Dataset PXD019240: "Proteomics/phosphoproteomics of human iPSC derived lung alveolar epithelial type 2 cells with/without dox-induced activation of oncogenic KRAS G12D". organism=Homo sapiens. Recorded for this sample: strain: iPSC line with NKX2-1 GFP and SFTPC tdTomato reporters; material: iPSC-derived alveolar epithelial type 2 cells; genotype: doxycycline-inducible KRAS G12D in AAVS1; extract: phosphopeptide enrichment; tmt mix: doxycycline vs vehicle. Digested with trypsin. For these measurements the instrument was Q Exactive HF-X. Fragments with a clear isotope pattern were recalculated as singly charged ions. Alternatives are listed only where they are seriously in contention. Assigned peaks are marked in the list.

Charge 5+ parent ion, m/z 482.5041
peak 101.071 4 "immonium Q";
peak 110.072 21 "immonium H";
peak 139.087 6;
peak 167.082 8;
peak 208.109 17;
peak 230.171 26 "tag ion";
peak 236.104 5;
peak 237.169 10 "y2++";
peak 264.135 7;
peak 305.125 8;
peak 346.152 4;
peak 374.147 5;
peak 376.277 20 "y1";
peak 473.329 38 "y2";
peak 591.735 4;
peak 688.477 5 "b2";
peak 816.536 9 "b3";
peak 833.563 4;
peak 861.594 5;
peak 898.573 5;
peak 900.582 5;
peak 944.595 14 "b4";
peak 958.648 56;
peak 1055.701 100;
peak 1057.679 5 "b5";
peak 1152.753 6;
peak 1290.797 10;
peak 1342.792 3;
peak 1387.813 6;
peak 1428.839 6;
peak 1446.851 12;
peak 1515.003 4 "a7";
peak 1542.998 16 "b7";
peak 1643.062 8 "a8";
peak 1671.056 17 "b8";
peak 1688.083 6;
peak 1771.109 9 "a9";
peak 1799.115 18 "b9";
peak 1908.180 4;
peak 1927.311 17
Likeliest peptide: (+229.16)-TK(+229.16)QQLQK(+229.16)QQHPK(+229.16)
Probability: 99%
PTMs: a TMT 6/10/11-plex tag on the N-terminus, a TMT 6/10/11-plex tag on K2, a TMT 6/10/11-plex tag on K7 and a TMT 6/10/11-plex tag on K12 | Elemental formula: C96[13C]16H190N26[15N]4O27 | Calculated monoisotopic mass: 2407.4835 Da | Precursor mass error: +0.3 ppm | Backbone bonds with an ion: 9 of 11 | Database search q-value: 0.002 | Protein match: 28S rRNA (cytosine(4447)-C(5))-methyltransferase (NOP2, P46087) | Stretches of unproven order: T1-K2, Q6-K7